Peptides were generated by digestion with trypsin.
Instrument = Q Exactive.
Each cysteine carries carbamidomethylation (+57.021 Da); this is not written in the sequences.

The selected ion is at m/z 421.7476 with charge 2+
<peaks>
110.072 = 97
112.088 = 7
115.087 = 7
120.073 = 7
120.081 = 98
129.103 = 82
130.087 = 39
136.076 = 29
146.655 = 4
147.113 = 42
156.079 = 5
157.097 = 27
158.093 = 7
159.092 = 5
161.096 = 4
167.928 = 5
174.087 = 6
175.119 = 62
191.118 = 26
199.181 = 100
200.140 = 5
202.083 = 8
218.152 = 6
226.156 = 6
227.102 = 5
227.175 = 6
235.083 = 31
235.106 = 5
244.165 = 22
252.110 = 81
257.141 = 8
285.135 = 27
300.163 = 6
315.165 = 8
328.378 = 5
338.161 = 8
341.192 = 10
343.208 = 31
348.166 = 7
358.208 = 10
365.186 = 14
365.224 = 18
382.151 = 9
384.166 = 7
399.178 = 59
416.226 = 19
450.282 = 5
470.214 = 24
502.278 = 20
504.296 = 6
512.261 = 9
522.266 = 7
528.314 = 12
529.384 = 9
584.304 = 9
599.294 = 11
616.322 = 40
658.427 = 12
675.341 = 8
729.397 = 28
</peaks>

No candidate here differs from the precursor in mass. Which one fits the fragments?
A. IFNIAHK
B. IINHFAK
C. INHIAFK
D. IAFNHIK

B - IINHFAK. Matched b and y ions by option: 2 for A, 7 for B, 4 for C and 2 for D.

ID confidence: 0.99
Peaks accounted for:
imm H	110.07
imm F	120.08
y1-H2O	129.10
y1-NH3	130.09
y1	147.11
a2	199.18
y2-H2O	200.14
y2	218.15
b2	227.18
y3	365.22
NHF internal	399.18
NHFA internal	470.21
y4	502.28
INHF internal	512.26
y5-NH3	599.29
y5	616.32
y6	729.40